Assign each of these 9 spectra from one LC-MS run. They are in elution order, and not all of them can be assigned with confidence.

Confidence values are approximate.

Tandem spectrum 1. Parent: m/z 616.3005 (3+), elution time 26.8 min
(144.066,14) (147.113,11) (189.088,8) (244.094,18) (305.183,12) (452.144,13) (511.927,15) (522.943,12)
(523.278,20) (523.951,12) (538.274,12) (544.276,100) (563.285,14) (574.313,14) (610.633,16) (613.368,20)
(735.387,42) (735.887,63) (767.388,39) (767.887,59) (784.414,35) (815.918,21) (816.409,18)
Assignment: DTPPKREEM[Oxidation]VLDDSAK (0.30) or [Carbamidomethyl]-SQPPREQDSSSSAKTGK (0.15) or SQPPREQDSSSSAK[Carbamidomethyl]TGK (0.10) or SQPPRE[Carbamidomethyl]QDSSSSAKTGK (0.10) or anything else (0.35)
Measured neutral mass: 1845.880 Da
Fragment assignments under the best match: y14+++ = 544.28; y13-CH4SO++ isotope = 735.89; y13++ isotope = 767.89; y13-CH4SO++ = 735.39; y13++ = 767.39; y14++ = 815.92; parent-NH3+++ = 610.63; y13+++ = 511.93; y3 = 305.18; y1 = 147.11; a2 = 189.09

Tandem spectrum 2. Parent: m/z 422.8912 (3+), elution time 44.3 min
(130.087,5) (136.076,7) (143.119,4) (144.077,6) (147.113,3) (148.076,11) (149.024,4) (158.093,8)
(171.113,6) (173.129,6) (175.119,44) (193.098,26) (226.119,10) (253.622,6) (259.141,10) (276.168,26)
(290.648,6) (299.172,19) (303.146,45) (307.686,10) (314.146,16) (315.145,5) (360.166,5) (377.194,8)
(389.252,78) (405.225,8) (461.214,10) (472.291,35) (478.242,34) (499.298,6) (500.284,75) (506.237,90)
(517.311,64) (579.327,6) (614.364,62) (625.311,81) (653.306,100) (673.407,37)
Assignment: [Carbamidomethyl]-YREFPQLTR (0.75) or anything else (0.25)
Measured neutral mass: 1265.652 Da
Fragment assignments: b4 = 653.31; b3 = 506.24; a4 = 625.31; y3 = 389.25; y4-NH3 = 500.28; y4 = 517.31; y5 = 614.36; y1 = 175.12; a3 = 478.24; y2 = 276.17; a1 = 193.10; y5-NH3++ = 299.17; y2-NH3 = 259.14; y5++ = 307.69; int PQ = 226.12; y1-NH3 = 158.09; b2 = 377.19; imm Y = 136.08; y4-H2O = 499.30; b3++ = 253.62; b2-NH3 = 360.17

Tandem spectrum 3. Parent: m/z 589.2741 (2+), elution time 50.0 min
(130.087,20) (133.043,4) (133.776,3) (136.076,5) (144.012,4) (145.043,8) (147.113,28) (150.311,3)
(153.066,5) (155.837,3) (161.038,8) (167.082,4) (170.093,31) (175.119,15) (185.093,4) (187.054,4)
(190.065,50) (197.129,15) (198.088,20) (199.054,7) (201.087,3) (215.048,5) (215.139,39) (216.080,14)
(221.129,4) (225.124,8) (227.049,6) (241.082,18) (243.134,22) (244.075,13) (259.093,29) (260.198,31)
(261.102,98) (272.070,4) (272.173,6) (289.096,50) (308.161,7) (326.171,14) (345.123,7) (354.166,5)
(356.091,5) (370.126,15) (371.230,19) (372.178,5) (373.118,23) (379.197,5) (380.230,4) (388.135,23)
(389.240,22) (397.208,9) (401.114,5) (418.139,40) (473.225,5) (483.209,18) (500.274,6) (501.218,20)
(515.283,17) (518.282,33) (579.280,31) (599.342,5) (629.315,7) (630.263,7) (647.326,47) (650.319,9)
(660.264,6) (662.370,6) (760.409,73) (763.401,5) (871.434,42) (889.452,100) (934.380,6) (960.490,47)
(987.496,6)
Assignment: [Carbamidomethyl]-C[Carbamidomethyl]AELEEELK (0.75) or anything else (0.25)
Measured neutral mass: 1176.534 Da
Fragment assignments: y7 = 889.45; a2 = 261.10; y6 = 760.41; a1 = 190.07; b2 = 289.10; y8 = 960.49; y5 = 647.33; y7-H2O = 871.43; b3 = 418.14; int EL-CO = 215.14; y4 = 518.28; y2 = 260.20; int EE = 259.09; y1 = 147.11; int EEE = 388.14; y3 = 389.24; int EL = 243.13; y1-NH3 = 130.09; int ELEE = 501.22; y3-H2O = 371.23; int EE-H2O = 241.08; int EEE-H2O = 370.13; int EL-H2O = 225.12; y5-H2O = 629.32; y4-H2O = 500.27; b5 = 660.26; int ELE = 372.18; int ELE-H2O = 354.17; imm C(cam) = 133.04; int AE = 201.09

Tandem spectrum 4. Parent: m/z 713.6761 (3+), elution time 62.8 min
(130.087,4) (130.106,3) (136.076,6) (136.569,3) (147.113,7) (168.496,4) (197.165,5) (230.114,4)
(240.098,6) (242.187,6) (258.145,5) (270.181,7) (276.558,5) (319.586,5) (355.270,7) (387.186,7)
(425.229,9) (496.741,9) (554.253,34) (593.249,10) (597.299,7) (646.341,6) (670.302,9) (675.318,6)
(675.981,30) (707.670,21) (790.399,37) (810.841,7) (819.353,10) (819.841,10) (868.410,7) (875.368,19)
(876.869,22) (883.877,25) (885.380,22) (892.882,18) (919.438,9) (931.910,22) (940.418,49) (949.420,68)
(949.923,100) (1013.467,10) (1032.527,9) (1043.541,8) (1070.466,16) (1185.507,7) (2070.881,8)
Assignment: IKLEQQVDDLEGSLEQEK with a calcium ion in place of two protons (+37.947 Da) (unlocalised) (0.90)
Measured neutral mass: 2138.006 Da
Fragment assignments: y16++ isotope = 949.92; y16++ = 949.42; y16-H2O++ = 940.42; y7 = 790.40; b9++ = 554.25; y17+++ = 675.98; y15-H2O++ = 883.88; parent-H2O+++ = 707.67; y15++ = 892.88; y14-NH3++ = 819.84; y14-H2O++ = 819.35; y17++ = 1013.47; y10++ = 593.25; y8 = 919.44; y9 = 1032.53; y10 = 1185.51; y3-NH3 = 387.19; b3 = 355.27; b15++ = 868.41; y1 = 147.11; b11++ = 675.32; b2 = 242.19; y5 = 646.34; y2-H2O = 258.15; y1-NH3 = 130.09

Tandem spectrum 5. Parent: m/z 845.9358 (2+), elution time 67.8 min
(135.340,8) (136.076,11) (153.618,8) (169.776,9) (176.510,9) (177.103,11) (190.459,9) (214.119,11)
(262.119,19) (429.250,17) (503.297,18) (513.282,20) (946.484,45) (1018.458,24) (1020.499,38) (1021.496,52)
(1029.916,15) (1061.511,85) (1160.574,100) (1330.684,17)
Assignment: GVGFGLVDSEK[Formyl]DAAVAK (0.30) or anything else (0.70)
Measured neutral mass: 1689.857 Da
Fragment assignments: y11 = 1160.57; y10 = 1061.51; y9 = 946.48; b6-H2O = 513.28; int GFG = 262.12; y13 = 1330.68; b3 = 214.12

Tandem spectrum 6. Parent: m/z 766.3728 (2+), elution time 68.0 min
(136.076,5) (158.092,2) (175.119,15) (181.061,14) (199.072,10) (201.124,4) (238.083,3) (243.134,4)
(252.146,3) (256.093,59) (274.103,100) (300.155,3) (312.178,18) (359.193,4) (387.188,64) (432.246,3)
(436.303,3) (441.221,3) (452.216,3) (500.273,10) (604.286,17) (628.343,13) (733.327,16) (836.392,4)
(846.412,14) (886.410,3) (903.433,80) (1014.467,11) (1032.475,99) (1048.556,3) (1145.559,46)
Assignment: [Formyl]-STGLIEGLEYEHR (0.90)
Measured neutral mass: 1530.731 Da
Fragment assignments: b3 = 274.10; y8 = 1032.48; y7 = 903.43; b4 = 387.19; b3-H2O = 256.09; y9 = 1145.56; y2 = 312.18; y4 = 604.29; y5 = 733.33; y1 = 175.12; y6 = 846.41; y8-H2O = 1014.47; b2-H2O = 199.07; b5 = 500.27; imm Y = 136.08; a4 = 359.19; int IE = 243.13; y7-NH3 = 886.41; y7++ = 452.22; y3 = 441.22; int IEG = 300.16; y1-NH3 = 158.09

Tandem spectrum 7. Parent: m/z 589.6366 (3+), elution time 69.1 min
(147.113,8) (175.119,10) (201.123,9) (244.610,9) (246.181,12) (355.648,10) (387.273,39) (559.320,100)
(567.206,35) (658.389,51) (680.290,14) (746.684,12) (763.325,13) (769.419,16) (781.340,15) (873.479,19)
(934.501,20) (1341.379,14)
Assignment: TGEC[Trioxidation]KITLSQVGDVLR (0.85) or anything else (0.15)
Measured neutral mass: 1765.888 Da
Fragment assignments: y5 = 559.32; y6 = 658.39; y3 = 387.27; b5 = 567.21; y8 = 873.48; y7-NH3 = 769.42; b7 = 781.34; b6 = 680.29; b7-H2O = 763.33; y1 = 175.12; int LS = 201.12

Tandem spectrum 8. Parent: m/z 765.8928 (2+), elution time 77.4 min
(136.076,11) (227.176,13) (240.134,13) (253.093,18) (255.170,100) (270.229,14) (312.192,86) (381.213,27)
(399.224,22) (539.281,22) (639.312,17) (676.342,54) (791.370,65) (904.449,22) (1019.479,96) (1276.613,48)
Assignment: [Formyl]-LLGSIDIDHTQYK (0.90)
Measured neutral mass: 1529.771 Da
Fragment assignments: b2 = 255.17; y8 = 1019.48; b3 = 312.19; y6 = 791.37; y5 = 676.34; y11 = 1276.61; b4-H2O = 381.21; y4 = 539.28; y7 = 904.45; b4 = 399.22; int DH = 253.09; a2 = 227.18; imm Y = 136.08

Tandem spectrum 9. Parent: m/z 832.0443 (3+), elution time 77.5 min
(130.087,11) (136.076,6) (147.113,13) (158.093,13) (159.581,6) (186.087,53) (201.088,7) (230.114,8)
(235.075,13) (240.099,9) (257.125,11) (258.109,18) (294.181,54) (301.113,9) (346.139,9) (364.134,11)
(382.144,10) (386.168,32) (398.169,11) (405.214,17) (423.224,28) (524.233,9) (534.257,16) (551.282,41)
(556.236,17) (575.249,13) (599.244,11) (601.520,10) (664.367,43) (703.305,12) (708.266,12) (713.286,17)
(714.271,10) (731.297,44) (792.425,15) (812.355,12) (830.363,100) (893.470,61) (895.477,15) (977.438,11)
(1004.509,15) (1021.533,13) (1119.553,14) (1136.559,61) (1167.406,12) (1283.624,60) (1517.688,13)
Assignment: [Carbamidomethyl]-AGAEGSSNVFSM[Oxidation]FDQTQIQEFK (0.60) or anything else (0.40)
Measured neutral mass: 2493.111 Da
Fragment assignments: b9 = 830.36; y9 = 1136.56; y7 = 893.47; y10 = 1283.62; y2 = 294.18; b2 = 186.09; b8 = 731.30; y5 = 664.37; y4 = 551.28; b4 = 386.17; y3 = 423.22; int QE = 258.11; y3-H2O = 405.21; b8-H2O = 713.29; y4-NH3 = 534.26; y8-NH3 = 1004.51; y6 = 792.43; a2 = 158.09; y1 = 147.11; y12 = 1517.69; int SM[Oxidation] = 235.08; y8 = 1021.53; a8 = 703.31; b9-H2O = 812.36; y1-NH3 = 130.09; b7-H2O = 599.24; b3 = 257.13; int FSM[Oxidation]-H2O = 364.13; b10 = 977.44; b8-NH3 = 714.27; int FSM[Oxidation] = 382.14; int GSSN = 346.14; int QE-H2O = 240.10; int QT = 230.11; int AE = 201.09

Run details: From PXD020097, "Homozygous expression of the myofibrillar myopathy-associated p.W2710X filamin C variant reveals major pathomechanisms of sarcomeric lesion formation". The sample was obtained from Mus musculus. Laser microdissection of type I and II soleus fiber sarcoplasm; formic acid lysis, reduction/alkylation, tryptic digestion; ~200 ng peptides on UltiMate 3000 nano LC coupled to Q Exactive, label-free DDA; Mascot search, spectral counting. Conditions of this sample: material: soleus muscle fiber sarcoplasm, laser-microdissected; extract: tryptic digest. The digestion used trypsin. For these measurements the instrument was Q Exactive.